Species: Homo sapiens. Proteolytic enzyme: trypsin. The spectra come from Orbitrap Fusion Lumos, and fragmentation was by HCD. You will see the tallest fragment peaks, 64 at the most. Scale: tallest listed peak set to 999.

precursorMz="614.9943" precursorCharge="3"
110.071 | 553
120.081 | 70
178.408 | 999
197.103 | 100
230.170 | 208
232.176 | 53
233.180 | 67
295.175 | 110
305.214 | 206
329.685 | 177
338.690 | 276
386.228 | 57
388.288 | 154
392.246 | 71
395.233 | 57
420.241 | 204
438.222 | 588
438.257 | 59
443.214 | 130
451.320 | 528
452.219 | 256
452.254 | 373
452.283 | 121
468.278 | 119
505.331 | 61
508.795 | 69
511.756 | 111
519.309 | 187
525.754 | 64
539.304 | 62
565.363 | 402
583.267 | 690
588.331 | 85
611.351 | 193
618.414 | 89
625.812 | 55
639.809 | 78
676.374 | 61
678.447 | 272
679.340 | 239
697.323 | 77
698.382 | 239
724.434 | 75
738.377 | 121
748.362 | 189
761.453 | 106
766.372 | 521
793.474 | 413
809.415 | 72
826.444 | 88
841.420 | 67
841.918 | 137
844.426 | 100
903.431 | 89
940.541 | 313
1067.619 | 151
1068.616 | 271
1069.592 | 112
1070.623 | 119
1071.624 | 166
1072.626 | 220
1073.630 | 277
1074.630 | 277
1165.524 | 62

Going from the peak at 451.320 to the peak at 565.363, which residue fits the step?
The observed gap, 114.043, agrees with the residue mass of asparagine (N), 114.043.

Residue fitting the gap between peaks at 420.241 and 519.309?
Difference 99.068, in line with valine (V) (residue mass 99.068).

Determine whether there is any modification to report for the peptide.
Yes; a TMTpro tag on the N-terminus, carbamidomethylation on C3 and a TMTpro tag on K10.

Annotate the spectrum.
451.320,y1
565.363,y2
678.447,y3
793.474,y4
940.541,y5
539.304,y6++
420.241,b1
519.309,b2
679.340,b3
766.372,b4
903.431,b5
452.219,b5++
525.754,b6++
1165.524,b7
583.267,b7++
639.809,b8++
748.362,b4-H2O
443.214,b5-H2O++
392.246,a1
738.377,a4
110.071,Imm-H
120.081,Imm-F
305.214,whole tag

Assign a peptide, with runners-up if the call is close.
[+304.2071]-DVC[+57.0215]SHFDLNK[+304.2071]
Chance of being right: 99%

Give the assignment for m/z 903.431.
m/z 903.431 represents b5, namely the first 5 residues (DVCSH), charge 1+.